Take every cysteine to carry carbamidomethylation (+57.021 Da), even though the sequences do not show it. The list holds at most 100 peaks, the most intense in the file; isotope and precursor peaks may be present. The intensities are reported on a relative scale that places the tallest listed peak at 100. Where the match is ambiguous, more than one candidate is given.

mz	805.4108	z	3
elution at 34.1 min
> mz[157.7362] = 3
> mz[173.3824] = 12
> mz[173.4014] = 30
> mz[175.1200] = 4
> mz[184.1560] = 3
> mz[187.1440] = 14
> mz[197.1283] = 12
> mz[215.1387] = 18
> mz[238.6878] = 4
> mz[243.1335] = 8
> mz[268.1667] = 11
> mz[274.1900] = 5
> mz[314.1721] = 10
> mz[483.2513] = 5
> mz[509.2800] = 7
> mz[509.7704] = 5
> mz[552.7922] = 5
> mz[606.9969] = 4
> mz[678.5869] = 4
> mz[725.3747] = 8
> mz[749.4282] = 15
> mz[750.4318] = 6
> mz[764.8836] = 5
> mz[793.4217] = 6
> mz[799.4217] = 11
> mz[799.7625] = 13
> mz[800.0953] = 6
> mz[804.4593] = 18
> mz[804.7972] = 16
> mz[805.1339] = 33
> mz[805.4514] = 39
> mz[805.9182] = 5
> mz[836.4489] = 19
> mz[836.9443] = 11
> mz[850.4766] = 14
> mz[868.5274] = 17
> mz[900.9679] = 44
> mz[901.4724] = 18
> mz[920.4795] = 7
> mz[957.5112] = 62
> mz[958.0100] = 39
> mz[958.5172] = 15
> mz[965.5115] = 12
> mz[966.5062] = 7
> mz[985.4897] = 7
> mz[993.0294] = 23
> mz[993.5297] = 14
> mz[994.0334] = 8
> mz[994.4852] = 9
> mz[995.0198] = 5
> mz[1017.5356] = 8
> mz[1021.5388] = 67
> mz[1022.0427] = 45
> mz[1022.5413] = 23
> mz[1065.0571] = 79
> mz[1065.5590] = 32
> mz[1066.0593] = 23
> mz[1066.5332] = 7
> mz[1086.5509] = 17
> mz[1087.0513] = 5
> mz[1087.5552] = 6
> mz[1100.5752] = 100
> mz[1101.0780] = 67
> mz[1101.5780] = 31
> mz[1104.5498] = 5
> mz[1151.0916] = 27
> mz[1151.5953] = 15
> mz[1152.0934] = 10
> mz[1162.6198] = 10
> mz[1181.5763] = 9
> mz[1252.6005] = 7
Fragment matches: y22++ at 1151.0916 | a2 at 215.1387 | y21++ at 1086.5509 | y22++ isotope at 1151.5953 | y7 at 749.4282 | y8 at 850.4766 | precursor-H2O+++ isotope at 799.7625 | y9 at 965.5115 | precursor-H2O+++ at 799.4217 | int PVA at 268.1667 | b3 at 314.1721 | b11 at 1162.6198 | y22++ 2nd isotope at 1152.0934 | y11 at 1181.5763 | y19++ at 994.4852 | b2 at 243.1335 | b14++ at 725.3747 | y19-H2O++ at 985.4897 | y9 isotope at 966.5062 | y10 at 1066.5332 | y12 at 1252.6005 | y21++ 2nd isotope at 1087.5552 | y7 isotope at 750.4318 | precursor-H2O+++ 2nd isotope at 800.0953 | y21++ isotope at 1087.0513 | y9++ at 483.2513 | y1 at 175.1200
Putative peptide: LEALSVEHSPVADTDTGSALVFR
Confidence: 99%
Modifications: none; Molecular formula: C105H168N28O37; Calculated mass: 2413.2125 Da; Mass error: -0.8 ppm; Matched intensity: 22%; Cleavages seen: 11 of 22; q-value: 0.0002; Protein match: Metallothiol transferase FosB (fosB, A0A0D8FT13); Protein positions: 97-119; Organism: Ferrimicrobium acidiphilum

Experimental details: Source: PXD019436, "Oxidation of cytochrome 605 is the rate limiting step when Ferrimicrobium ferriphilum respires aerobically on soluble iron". Taxon: Ferrimicrobium acidiphilum DSM 19497. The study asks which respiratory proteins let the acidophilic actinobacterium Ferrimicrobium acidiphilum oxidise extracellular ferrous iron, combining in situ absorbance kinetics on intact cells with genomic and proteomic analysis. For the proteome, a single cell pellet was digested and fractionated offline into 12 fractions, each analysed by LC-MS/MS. Proteins were cut into peptides with trypsin. Acquisition details: instrument Orbitrap Fusion, fragmentation HCD.